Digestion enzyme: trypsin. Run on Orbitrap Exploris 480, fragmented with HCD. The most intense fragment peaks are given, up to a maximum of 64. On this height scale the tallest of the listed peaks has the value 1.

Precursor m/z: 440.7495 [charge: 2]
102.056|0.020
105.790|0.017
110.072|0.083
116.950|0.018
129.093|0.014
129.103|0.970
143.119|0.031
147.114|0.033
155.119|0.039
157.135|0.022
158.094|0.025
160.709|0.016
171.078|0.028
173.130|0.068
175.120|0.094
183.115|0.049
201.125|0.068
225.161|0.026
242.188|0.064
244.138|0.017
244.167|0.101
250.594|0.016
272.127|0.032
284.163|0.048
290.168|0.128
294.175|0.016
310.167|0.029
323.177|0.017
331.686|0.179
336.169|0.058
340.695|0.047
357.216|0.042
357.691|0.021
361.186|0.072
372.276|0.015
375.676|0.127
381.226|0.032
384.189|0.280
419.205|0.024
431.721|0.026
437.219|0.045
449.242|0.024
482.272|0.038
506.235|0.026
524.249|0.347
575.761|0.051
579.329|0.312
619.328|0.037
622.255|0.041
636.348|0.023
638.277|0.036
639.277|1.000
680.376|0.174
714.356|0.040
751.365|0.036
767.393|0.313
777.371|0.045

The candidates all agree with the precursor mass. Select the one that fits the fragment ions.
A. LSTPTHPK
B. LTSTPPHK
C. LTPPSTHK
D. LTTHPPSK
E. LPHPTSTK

A, i.e. LSTPTHPK.

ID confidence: 99%
Assignments:
ion	m/z
H immonium	110.072
y1-H2O	129.103
y1	147.114
a2	173.130
b2-H2O	183.115
b2	201.125
y2	244.167
b3-H2O	284.163
y5 2+	290.168
b6-H2O 2+	310.167
y6-H2O 2+	331.686
internal PTH	336.169
y6 2+	340.695
y3	381.226
internal TPTH	437.219
y4	482.272
y5	579.329
b6-H2O	619.328
y6	680.376